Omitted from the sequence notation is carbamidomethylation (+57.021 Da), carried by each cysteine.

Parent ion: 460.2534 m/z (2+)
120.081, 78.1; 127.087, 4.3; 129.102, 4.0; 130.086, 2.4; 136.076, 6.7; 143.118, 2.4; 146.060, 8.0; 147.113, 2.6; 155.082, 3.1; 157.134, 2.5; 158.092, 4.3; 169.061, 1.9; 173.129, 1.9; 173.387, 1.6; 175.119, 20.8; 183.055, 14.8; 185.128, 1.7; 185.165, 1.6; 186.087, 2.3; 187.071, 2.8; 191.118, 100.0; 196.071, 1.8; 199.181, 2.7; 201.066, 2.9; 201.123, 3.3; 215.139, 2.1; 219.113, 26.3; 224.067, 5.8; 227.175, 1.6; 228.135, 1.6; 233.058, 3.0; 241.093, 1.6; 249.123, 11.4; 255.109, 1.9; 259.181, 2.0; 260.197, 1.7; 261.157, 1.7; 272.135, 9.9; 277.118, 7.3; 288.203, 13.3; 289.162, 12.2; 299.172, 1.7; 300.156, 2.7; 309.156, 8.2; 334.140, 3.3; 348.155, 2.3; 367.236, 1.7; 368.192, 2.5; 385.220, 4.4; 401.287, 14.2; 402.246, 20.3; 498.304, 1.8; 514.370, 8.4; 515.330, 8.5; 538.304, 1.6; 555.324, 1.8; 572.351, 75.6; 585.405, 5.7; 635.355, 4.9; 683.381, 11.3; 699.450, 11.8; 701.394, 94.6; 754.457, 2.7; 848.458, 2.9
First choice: AFEGNIIR
ID confidence: uncertain
Other possibilities: AFEGNILR (uncertain)
Matched peaks (first sequence):
- 175.119: y1
- 288.203: y2
- 401.287: y3
- 515.330: y4
- 572.351: y5
- 701.394: y6
- 848.458: y7
- 219.113: b2
- 348.155: b3
- 158.092: y1-NH3
- 498.304: y4-NH3
- 555.324: y5-NH3
- 683.381: y6-H2O
- 191.118: a2
- 169.061: int EG-H2O
- 187.071: int EG
- 199.181: int II-CO
- 227.175: int II
- 228.135: int NI
- 249.123: int FE-CO
- 277.118: int FE
- 334.140: int FEG
- 120.081: F immonium

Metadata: Conditions of this sample: organism: human gut microbiota; material: fecal microbes (stool). Digestion was done with trypsin. Acquired on Orbitrap Fusion with HCD.